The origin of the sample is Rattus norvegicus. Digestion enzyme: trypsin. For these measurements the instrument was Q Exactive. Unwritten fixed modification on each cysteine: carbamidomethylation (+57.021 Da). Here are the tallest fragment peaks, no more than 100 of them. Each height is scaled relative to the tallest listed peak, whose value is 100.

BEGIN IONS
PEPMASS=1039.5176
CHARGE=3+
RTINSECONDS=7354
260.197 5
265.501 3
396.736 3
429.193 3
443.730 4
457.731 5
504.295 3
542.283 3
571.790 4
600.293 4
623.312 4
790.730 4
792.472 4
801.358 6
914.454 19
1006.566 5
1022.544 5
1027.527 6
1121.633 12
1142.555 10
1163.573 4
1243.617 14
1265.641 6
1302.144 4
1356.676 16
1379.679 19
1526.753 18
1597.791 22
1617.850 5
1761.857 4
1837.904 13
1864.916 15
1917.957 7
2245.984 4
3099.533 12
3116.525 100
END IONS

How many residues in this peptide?
Length: 26 residues.

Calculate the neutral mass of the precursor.
M = (m/z − 1.00728) × 3 = 3115.531 Da.

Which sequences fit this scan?
NTDRQWLIDTLYAFNSGDVDRFQTLK
Estimated probability: 99%

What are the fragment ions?
260.197 = y2, 396.736 = y6^2, 457.731 = b7^2, 571.790 = b9^2, 792.472 = y6, 801.358 = b6, 914.454 = b7, 1006.566 = y8, 1027.527 = b8, 1142.555 = b9, 1243.617 = b10, 1265.641 = y11, 1356.676 = b11, 1379.679 = y12, 1526.753 = y13, 1597.791 = y14, 3116.525 = precursor

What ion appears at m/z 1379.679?
m/z 1379.679 = y12; the last 12 residues (NSGDVDRFQTLK), charge 1+.